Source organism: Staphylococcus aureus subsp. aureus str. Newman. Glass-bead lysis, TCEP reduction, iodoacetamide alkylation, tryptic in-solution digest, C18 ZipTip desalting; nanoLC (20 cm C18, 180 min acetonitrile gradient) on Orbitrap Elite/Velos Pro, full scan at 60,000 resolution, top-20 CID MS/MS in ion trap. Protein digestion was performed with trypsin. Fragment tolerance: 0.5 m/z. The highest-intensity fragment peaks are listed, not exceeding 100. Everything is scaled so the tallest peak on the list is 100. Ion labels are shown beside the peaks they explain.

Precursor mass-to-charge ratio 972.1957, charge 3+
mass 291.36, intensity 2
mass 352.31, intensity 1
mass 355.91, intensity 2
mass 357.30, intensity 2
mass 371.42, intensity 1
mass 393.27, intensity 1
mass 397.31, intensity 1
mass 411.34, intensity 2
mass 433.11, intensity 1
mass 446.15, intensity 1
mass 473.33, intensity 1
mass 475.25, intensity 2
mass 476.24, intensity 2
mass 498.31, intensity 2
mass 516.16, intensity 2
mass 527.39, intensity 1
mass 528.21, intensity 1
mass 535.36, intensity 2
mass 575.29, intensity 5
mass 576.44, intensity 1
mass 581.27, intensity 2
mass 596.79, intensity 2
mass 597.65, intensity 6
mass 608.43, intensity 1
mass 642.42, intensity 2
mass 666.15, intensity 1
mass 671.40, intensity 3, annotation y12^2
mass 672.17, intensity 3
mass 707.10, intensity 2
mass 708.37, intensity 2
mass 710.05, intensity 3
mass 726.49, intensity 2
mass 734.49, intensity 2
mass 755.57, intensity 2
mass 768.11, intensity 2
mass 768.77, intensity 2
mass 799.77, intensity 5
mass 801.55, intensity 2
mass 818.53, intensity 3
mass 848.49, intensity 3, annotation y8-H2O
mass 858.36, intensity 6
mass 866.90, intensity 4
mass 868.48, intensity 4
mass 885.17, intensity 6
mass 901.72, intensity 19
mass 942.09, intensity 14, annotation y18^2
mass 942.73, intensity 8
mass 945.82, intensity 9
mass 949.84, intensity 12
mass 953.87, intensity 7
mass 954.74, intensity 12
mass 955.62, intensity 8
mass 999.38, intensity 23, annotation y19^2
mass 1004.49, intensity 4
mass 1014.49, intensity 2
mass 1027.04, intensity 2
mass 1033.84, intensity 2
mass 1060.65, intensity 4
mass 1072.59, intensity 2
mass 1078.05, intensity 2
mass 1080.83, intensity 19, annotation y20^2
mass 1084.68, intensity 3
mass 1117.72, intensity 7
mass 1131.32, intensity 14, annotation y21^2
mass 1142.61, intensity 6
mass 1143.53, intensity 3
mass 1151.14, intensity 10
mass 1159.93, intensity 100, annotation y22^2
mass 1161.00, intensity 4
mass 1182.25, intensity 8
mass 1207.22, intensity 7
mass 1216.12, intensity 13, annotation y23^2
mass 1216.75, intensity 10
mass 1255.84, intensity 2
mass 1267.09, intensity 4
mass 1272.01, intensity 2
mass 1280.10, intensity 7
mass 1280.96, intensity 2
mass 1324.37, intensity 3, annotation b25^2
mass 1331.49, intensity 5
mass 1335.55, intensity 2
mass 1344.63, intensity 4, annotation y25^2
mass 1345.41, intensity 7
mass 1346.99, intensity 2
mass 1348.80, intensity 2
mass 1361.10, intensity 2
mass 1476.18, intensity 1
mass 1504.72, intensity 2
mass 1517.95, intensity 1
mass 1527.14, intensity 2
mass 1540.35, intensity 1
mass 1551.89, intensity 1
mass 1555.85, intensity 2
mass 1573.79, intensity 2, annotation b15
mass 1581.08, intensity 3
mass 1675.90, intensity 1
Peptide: IIEQIGTYNPTSANAPEIK(+8.01)VDEALALK(+8.01)
Confidence in the match: 0.99
Modifications: a heavy SILAC label on K19 and a heavy SILAC label on K27; Formula: C117[13C]12H212N28[15N]4O43; Precursor error: -0.6 ppm; Intensity explained: 39%; Backbone bonds with an ion: 9 of 26; From protein: Small ribosomal subunit protein bS16 (rpsP, A6QGD8); Location: 33-59; Neutral mass: 2913.565 Da